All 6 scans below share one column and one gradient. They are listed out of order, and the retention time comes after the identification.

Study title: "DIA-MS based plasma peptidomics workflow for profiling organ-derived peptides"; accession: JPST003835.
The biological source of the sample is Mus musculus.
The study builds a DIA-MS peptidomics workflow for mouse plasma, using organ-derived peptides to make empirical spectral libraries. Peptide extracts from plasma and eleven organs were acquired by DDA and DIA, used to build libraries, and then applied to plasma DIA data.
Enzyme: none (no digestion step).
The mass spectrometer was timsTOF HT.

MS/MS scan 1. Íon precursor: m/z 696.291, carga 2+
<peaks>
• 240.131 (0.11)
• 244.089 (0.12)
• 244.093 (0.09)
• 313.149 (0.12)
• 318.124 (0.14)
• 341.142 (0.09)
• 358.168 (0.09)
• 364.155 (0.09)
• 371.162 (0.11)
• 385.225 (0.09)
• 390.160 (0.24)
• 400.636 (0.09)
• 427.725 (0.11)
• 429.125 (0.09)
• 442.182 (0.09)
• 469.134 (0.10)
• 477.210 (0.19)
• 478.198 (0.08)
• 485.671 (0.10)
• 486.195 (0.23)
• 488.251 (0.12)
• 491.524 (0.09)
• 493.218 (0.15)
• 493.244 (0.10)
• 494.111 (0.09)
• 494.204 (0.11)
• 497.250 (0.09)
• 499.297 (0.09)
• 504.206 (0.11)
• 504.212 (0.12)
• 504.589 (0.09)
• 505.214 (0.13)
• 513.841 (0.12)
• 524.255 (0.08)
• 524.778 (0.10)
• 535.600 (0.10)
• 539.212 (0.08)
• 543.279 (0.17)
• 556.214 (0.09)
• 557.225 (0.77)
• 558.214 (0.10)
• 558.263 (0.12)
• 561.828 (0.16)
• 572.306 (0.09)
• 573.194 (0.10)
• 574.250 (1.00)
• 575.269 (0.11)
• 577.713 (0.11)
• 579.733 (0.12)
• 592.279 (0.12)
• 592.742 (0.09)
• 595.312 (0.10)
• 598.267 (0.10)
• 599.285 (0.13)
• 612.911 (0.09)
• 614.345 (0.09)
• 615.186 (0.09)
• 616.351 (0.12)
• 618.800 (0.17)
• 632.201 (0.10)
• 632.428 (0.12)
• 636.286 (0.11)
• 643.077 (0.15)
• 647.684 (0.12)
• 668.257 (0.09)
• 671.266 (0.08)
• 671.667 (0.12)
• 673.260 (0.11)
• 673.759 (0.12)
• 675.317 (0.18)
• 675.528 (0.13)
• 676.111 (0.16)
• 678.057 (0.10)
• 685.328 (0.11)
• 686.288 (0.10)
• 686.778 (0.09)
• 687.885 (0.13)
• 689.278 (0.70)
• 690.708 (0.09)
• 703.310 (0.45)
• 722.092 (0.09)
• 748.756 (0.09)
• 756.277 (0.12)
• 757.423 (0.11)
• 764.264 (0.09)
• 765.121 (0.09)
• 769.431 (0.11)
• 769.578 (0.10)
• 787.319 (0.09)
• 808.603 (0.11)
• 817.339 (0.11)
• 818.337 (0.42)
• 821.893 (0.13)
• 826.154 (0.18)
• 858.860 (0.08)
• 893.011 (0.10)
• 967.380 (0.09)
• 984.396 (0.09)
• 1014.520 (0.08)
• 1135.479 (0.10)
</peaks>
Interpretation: TESWAQDPSQEN (high, 99%)
Fragment matches: 244.093 (y2-H2O), 390.160 (y3), 504.206 (b4), 557.225 (y5-NH3), 574.250 (y5), 671.266 (y6-H2O), 675.317 (a6), 686.288 (b6-NH3), 689.278 (y6), 703.310 (b6), 817.339 (y7), 818.337 (b7)
Eluted at 12.8 min

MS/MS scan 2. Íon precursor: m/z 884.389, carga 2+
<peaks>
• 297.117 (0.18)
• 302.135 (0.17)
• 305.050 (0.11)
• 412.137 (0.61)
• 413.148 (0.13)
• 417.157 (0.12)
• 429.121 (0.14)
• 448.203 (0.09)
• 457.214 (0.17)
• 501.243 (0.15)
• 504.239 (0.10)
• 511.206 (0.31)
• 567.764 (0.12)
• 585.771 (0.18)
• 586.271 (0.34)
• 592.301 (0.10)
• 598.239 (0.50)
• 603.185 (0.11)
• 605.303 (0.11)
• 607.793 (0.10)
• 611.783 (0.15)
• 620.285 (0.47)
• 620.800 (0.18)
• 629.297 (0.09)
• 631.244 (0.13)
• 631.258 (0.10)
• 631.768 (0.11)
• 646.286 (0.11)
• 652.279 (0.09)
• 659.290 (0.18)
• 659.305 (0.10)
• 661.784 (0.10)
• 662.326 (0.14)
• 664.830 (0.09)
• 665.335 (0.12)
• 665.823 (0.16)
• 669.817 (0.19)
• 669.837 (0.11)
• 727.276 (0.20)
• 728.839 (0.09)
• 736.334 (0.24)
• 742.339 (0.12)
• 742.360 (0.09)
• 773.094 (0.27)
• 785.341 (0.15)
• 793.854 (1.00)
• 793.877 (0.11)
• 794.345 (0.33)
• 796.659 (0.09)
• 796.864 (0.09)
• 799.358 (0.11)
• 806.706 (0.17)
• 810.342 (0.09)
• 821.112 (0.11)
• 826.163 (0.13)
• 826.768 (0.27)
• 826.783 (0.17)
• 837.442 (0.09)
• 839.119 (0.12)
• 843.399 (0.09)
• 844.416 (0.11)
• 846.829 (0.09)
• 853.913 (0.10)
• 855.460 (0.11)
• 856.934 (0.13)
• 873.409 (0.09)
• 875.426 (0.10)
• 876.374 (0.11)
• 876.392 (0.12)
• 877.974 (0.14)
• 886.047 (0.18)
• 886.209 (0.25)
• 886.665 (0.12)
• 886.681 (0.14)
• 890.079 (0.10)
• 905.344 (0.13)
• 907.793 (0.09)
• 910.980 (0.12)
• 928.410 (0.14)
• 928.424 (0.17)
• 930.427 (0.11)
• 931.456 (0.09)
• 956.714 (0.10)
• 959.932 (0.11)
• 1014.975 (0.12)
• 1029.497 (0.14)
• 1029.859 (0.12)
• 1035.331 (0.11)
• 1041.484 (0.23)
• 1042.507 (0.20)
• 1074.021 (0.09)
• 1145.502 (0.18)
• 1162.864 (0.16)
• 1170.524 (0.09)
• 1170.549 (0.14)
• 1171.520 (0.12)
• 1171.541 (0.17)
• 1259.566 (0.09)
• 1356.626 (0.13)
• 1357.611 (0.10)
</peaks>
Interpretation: YSLHGPSGEIESVDDY (high, 99%)
Fragment matches: 302.135 (int(SVD)), 412.137 (y3), 501.243 (b4), 511.206 (y4), 585.771 (b11 2+), 598.239 (y5), 620.285 (b12-H2O 2+), 629.297 (b12 2+), 669.817 (b13-H2O 2+), 727.276 (y6), 736.334 (b14 2+), 742.360 (b7), 793.854 (b15 2+), 799.358 (b8), 928.410 (b9), 1041.484 (b10), 1170.549 (b11), 1356.626 (b13)
Eluted at 25.6 min

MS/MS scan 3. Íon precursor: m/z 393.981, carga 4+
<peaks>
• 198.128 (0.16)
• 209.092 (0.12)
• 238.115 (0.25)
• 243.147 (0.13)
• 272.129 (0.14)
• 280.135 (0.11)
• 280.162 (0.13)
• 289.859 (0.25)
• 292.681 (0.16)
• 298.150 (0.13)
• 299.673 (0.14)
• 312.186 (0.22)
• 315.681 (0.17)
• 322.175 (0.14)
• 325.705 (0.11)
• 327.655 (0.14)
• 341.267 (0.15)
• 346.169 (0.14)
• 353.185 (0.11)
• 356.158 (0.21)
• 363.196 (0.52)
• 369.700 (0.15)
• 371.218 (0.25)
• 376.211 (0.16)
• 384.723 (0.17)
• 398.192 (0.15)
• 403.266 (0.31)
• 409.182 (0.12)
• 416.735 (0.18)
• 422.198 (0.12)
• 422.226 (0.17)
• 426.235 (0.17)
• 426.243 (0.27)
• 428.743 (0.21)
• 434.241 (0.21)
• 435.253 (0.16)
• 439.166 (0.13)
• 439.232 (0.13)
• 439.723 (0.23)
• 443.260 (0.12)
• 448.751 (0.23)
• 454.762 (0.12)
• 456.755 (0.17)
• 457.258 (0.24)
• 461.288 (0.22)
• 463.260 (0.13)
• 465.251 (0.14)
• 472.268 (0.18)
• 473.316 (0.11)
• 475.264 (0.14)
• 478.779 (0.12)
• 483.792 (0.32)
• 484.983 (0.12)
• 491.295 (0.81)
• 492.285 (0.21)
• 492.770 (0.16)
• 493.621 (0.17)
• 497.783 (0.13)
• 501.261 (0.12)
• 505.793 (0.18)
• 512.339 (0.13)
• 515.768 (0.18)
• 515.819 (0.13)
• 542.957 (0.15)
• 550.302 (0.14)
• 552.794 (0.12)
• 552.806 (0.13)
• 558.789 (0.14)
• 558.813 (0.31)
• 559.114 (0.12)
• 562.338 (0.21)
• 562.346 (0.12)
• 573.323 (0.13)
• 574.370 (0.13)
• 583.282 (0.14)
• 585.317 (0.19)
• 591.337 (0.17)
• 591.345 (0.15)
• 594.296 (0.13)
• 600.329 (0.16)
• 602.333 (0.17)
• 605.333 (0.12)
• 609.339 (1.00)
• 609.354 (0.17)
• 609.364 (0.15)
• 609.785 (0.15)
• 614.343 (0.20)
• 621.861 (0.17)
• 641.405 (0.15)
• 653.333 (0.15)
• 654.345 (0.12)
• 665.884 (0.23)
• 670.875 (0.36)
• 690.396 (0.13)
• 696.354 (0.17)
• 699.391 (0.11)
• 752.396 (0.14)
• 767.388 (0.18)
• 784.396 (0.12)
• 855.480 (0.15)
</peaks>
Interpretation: KNITQRGNVAKTSR (high, 99%)
Fragment matches: 243.147 (b2), 346.169 (y3-NH3), 363.196 (y3), 371.218 (b6 2+), 416.735 (y8 2+), 456.755 (b8 2+), 491.295 (y4), 497.783 (b9-NH3 2+), 550.302 (y10-NH3 2+), 558.813 (y10 2+), 562.338 (y5), 600.329 (y11-H2O 2+), 609.339 (y11 2+), 665.884 (y12 2+)
Eluted at 4.9 min

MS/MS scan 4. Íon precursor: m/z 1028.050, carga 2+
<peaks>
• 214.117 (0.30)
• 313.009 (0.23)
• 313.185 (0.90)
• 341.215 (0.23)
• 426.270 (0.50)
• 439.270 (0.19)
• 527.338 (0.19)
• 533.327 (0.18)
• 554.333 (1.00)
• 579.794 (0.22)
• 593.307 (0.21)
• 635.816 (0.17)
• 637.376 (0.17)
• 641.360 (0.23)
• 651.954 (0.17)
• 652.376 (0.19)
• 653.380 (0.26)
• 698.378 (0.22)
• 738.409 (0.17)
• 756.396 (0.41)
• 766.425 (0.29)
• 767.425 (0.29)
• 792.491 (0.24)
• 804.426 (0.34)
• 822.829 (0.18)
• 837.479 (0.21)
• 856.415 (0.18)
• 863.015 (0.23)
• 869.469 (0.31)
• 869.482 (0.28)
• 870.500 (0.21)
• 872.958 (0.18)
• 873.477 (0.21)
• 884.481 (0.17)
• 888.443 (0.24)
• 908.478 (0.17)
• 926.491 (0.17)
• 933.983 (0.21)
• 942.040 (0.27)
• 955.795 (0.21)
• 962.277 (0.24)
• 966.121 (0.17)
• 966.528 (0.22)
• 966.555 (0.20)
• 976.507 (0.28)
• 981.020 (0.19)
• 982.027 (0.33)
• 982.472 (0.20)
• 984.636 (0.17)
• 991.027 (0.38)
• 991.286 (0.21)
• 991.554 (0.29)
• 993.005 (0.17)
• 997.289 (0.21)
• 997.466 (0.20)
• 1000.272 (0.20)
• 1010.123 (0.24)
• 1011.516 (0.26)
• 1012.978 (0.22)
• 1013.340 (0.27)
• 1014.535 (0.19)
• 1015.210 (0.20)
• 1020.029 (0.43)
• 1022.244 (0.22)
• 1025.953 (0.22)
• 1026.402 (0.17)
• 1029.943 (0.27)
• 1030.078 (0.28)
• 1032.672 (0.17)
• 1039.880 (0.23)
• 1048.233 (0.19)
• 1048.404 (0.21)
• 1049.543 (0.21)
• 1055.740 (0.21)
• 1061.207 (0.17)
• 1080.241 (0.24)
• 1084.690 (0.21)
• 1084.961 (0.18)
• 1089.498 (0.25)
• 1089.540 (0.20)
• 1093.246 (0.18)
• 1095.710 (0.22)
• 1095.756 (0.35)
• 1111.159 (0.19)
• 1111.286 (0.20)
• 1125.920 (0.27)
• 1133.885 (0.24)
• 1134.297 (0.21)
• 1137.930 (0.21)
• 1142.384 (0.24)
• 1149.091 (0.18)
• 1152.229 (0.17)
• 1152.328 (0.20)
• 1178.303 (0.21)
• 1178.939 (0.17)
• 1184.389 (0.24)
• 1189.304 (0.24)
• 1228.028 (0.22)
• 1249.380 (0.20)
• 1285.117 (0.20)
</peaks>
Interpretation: VNVLQSDLGYSLNNVHLIG (high, 99%)
Fragment matches: 214.117 (b2), 313.185 (b3), 341.215 (int(VLQ)), 426.270 (b4), 439.270 (y4), 554.333 (b5), 641.360 (b6), 652.376 (y6), 756.396 (b7), 766.425 (y7), 869.469 (b8), 908.478 (b9-H2O), 926.491 (b9), 933.983 (b17 2+), 966.528 (y9), 982.027 (b18-NH3 2+), 1089.540 (b10)
Eluted at 45.6 min

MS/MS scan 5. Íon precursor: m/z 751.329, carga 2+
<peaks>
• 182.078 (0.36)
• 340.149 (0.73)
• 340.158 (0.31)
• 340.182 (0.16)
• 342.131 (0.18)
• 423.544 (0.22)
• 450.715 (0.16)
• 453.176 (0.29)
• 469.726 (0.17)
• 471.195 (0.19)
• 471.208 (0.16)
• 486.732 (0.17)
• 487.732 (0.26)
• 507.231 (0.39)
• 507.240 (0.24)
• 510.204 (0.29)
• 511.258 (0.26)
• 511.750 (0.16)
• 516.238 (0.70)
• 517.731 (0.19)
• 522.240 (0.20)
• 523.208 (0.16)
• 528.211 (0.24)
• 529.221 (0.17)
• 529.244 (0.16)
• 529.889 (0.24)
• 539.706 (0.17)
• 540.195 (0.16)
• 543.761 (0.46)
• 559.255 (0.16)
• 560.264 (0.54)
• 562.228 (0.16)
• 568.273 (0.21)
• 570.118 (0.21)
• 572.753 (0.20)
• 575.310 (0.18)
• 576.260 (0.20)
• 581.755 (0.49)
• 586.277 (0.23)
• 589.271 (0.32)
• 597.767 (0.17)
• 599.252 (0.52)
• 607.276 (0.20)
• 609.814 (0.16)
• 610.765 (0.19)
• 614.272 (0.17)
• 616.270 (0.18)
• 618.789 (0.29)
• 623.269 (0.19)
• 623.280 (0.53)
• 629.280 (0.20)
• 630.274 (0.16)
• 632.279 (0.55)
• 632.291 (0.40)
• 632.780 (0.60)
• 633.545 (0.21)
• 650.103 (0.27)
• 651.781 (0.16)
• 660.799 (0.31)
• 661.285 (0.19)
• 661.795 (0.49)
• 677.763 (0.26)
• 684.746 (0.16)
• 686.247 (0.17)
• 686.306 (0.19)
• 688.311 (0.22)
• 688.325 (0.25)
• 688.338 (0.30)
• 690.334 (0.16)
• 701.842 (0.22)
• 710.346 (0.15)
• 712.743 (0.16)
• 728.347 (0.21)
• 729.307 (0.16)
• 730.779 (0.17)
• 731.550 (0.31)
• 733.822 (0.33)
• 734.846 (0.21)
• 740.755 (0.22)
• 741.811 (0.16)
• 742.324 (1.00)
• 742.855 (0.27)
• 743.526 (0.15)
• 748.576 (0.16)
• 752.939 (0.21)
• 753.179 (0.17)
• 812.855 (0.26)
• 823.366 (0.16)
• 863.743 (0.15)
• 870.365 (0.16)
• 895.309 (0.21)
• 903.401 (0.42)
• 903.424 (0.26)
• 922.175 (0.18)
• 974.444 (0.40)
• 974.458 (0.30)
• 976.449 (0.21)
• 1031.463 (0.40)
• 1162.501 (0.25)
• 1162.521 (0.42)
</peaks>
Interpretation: MGTNRGASQAGMTGY (high, 99%)
Fragment matches: 182.078 (y1), 340.149 (y3), 453.176 (y4-H2O), 471.195 (y4), 487.732 (b10 2+), 507.231 (b11-H2O 2+), 510.204 (y5-H2O), 516.238 (b11 2+), 528.211 (y5), 560.264 (b5), 572.753 (b12-H2O 2+), 581.755 (b12 2+), 597.767 (y12-H2O 2+), 599.252 (y6), 623.280 (b13-H2O 2+), 632.279 (b13 2+), 632.780 (b13 2+ iso1), 651.781 (b14-H2O 2+), 660.799 (b14 2+), 688.325 (b7), 742.324 (prec-H2O 2+), 903.401 (b9), 974.444 (b10), 1031.463 (b11), 1162.501 (b12)
Eluted at 11.4 min

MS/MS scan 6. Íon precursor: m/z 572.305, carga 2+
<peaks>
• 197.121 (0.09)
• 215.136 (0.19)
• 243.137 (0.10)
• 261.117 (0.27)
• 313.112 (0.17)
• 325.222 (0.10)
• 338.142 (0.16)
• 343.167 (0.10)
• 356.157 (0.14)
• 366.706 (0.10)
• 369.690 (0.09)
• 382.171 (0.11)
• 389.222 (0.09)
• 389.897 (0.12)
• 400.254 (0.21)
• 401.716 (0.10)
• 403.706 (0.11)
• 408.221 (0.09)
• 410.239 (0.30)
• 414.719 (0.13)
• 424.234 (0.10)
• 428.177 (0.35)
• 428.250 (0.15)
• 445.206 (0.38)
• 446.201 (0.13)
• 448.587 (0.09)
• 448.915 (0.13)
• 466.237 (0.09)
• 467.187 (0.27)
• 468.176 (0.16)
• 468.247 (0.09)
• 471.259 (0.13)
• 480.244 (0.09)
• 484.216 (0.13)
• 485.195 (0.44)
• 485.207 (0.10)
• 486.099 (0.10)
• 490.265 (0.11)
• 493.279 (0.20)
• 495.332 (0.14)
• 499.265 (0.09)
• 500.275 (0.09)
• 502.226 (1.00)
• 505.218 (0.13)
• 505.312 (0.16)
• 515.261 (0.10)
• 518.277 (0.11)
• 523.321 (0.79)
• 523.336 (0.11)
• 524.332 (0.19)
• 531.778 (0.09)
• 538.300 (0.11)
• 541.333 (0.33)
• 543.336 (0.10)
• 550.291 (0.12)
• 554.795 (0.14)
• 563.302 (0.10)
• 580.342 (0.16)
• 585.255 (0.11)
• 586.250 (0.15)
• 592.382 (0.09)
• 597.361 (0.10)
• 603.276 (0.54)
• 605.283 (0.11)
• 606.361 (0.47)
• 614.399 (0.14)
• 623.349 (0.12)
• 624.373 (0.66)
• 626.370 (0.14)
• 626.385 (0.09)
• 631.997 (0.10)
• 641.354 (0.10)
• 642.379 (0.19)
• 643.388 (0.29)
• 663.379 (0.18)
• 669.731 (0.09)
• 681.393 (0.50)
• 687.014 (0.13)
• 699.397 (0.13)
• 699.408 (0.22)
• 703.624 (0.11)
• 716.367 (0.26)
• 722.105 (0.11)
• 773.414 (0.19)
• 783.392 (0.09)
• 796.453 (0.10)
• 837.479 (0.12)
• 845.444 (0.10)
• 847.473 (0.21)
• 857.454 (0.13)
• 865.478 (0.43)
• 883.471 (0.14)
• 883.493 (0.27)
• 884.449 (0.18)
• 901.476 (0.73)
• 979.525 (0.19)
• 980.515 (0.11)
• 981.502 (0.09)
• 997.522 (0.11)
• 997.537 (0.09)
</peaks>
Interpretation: ELGKLTGPSNQ (high, 99%)
Fragment matches: 215.136 (a2), 243.137 (b2), 261.117 (y2), 356.157 (int(GPSN)), 400.254 (a4), 410.239 (b4-H2O), 428.177 (y4-NH3), 428.250 (b4), 445.206 (y4), 484.216 (y5-H2O), 485.195 (y5-NH3), 490.265 (b10-H2O 2+), 499.265 (b10 2+), 502.226 (y5), 523.321 (b5-H2O), 541.333 (b5), 563.302 (prec-H2O 2+), 585.255 (y6-H2O), 586.250 (y6-NH3), 603.276 (y6), 624.373 (b6-H2O), 642.379 (b6), 681.393 (b7-H2O), 699.408 (b7), 716.367 (y7), 796.453 (b8), 865.478 (b9-H2O), 883.471 (y9-H2O), 883.493 (b9), 884.449 (y9-NH3), 901.476 (y9), 979.525 (b10-H2O), 980.515 (b10-NH3), 997.537 (b10)
Eluted at 12.7 min